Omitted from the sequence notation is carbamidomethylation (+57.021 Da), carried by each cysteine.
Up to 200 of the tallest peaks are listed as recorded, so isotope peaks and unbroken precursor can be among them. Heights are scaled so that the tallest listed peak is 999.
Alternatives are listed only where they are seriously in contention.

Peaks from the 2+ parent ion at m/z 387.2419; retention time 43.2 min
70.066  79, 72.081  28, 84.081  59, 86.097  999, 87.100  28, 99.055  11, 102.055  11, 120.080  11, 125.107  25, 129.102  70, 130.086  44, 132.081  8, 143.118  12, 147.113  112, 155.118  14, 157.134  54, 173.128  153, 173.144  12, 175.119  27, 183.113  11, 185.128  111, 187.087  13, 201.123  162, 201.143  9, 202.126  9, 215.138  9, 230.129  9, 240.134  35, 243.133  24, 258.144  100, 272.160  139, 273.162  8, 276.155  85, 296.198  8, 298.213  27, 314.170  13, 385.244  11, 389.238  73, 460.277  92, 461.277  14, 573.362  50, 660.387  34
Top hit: IASLLEK [uncertain, 50%]; LASILEK [uncertain, 50%]
Peak annotations for the leading candidate: 84.081 -> imm. K-NH3, 86.097 -> imm. L/I, 87.100 -> imm. L/I iso1, 102.055 -> imm. E, 129.102 -> y1-H2O, 130.086 -> y1-NH3, 147.113 -> y1, 157.134 -> a2, 173.128 -> internal SL-CO, 183.113 -> internal SL-H2O, 185.128 -> b2, 201.123 -> internal SL, 202.126 -> internal SL iso1, 215.138 -> internal LE-CO, 243.133 -> internal LE, 258.144 -> y2-H2O, 272.160 -> b3, 273.162 -> b3 iso1, 276.155 -> y2, 385.244 -> b4, 389.238 -> y3, 660.387 -> y6

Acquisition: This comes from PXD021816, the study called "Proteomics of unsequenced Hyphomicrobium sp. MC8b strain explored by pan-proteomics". Species of origin: Hyphomicrobium sp. MC8b. Protein digestion was performed with trypsin. Spectra were acquired on Q Exactive HF.